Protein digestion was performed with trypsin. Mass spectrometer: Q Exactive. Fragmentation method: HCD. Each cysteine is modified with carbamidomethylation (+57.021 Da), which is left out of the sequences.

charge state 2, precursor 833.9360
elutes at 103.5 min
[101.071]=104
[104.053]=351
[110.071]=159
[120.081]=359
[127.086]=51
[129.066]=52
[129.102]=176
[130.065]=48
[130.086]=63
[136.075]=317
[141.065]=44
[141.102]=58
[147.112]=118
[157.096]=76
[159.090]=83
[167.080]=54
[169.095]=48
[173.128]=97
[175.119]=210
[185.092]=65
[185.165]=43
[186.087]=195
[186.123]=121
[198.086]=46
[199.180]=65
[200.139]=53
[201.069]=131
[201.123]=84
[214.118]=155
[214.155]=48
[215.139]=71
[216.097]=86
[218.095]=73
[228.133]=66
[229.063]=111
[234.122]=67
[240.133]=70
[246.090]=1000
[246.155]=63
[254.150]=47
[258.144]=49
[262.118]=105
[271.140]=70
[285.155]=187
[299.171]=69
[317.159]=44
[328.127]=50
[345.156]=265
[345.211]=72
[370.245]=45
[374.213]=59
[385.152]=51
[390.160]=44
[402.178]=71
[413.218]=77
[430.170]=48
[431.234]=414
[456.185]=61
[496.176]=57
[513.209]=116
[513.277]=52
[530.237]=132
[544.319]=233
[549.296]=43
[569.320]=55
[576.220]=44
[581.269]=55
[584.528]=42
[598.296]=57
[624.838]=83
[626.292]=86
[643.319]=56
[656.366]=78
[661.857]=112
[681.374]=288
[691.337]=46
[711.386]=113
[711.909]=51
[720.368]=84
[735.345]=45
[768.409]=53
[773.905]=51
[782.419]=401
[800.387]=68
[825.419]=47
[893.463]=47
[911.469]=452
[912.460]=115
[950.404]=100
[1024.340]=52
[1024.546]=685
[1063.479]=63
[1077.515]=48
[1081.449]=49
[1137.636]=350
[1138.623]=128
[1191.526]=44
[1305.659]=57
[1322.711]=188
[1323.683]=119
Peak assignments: 175.119 (y1+ +R), 246.155 (y2+ +A), 374.213 (y4+ +GA), 431.234 (y5+ +G), 544.319 (y6+ +L), 681.374 (y7+ +H), 782.419 (y8+ +T), 911.469 (y9+ +E), 1024.546 (y10+ +L), 1137.636 (y11+ +I), 569.320 (y11++), 1322.711 (y13+ +GQ), 661.857 (y13++), 711.386 (y14++ +V), 768.409 (y15++ +N), 246.090 (b2+ +MN), 345.156 (b3+ +V), 402.178 (b4+ +G), 530.237 (b5+ +Q), 643.319 (b6+ +I), 893.463 (y9-H2O+), 624.838 (y12-NH3++), 229.063 (b2-NH3+), 328.127 (b3-NH3+), 385.152 (b4-NH3+), 513.209 (b5-NH3+), 626.292 (b6-NH3+), 218.095 (a2+), 317.159 (a3+), 825.419 (parent-NH3++), 129.066 (GA internal), 129.102 (VG-CO internal), 157.096 (VG internal), 186.087 (GQ internal), 186.123 (NV-CO internal), 214.118 (NV internal), 228.133 (LGG internal), 271.140 (NVG internal), 285.155 (VGQ internal), 299.171 (GQI internal), 101.071 (imm Q), 104.053 (imm M), 110.071 (imm H)
Top candidate: MNVGQILETHLGGAAR
Posterior probability: 0.99
Mods: none
Elemental formula: C70H119N23O22S
Calculated mass: 1665.8621 Da
Error: -2.8 ppm
Bonds covered: 14 of 15
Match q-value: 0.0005
Measured neutral mass: 1665.857 Da
Residues whose order the peaks leave open: G13-A14